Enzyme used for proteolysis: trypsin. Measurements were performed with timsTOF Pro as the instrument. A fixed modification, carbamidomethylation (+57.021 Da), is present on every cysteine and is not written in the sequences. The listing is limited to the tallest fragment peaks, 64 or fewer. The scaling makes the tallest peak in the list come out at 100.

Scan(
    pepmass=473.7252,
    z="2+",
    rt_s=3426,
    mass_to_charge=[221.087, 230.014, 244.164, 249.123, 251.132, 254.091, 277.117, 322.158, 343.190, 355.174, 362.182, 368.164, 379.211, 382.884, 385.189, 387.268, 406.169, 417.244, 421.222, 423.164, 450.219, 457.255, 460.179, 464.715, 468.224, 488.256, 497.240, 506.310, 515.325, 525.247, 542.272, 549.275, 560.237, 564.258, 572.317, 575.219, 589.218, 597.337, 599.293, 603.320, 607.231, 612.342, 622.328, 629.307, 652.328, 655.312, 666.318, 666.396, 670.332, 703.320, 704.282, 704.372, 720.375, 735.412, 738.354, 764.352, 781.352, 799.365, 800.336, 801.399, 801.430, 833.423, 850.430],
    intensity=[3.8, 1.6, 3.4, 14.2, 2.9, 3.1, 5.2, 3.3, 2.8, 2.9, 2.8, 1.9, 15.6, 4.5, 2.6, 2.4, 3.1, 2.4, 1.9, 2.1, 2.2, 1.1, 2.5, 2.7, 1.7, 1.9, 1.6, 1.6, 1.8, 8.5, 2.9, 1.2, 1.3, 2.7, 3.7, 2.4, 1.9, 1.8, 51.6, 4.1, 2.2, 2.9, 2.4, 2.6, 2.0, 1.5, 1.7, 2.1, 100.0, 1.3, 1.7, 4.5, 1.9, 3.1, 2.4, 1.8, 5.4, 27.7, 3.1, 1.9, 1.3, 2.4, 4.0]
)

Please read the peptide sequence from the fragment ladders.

The precursor at m/z 473.7252, charge 2+, has a neutral mass of 945.436 Da.

y ladder as read from the C-terminus, with water plus a proton (19.018) as the base:
y 379.211: +360.193 = residues left unassigned
y 542.272: +163.061 = Y
y 599.293: +57.021 = G
y 670.332: +71.039 = A
y 799.365: +129.033 = E
What remains between the final y ion and the whole peptide (MH+)? 147.08 = F

Partial sequence: FEAGY[gap 360.193].

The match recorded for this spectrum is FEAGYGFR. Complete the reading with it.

360.193: GFR, 360.191 by calculation
The peptide's calculated mass is 945.434 Da.

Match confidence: 0.99
Labelled peaks: y3 +GFR at 379.211; y4 +Y at 542.272; y5 +G at 599.293; y6 +A at 670.332; y7 +E at 799.365; b2 +FE at 277.117; y3-NH3 at 362.182; y4-NH3 at 525.247; y7-H2O at 781.352; a2 at 249.123; parent-H2O 2+ at 464.715